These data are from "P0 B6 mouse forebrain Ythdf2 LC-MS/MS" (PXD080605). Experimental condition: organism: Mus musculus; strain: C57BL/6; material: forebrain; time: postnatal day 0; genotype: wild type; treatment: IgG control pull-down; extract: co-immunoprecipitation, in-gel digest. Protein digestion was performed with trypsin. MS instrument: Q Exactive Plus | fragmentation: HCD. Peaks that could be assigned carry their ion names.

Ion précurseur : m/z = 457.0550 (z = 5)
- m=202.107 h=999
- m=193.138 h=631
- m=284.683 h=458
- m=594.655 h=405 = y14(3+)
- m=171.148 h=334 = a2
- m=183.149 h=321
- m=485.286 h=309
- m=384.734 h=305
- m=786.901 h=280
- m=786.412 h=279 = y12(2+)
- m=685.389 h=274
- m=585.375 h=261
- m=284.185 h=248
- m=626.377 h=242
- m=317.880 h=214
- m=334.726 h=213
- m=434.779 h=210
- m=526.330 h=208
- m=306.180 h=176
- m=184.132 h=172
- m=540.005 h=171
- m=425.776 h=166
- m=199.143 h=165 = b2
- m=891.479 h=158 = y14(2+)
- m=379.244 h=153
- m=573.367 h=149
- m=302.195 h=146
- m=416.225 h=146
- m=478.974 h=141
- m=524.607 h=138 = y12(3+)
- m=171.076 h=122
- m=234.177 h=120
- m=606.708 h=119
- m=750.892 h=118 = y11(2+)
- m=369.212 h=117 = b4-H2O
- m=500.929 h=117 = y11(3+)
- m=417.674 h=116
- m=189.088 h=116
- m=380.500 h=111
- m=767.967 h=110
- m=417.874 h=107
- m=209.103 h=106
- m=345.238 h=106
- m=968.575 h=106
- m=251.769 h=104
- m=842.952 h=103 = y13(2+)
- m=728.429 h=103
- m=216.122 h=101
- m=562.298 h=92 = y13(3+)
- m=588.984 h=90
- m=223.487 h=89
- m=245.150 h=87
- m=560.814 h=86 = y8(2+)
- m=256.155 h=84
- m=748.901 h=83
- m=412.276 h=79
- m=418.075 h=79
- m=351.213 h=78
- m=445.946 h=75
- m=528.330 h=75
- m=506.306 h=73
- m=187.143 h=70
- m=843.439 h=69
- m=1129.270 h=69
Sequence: VVSTLPIAHQDWLRGKE[+57.0215]FK (20%) or VVSTLPIAHQDWLRGK[+57.0215]EFK (10%) or other (70%)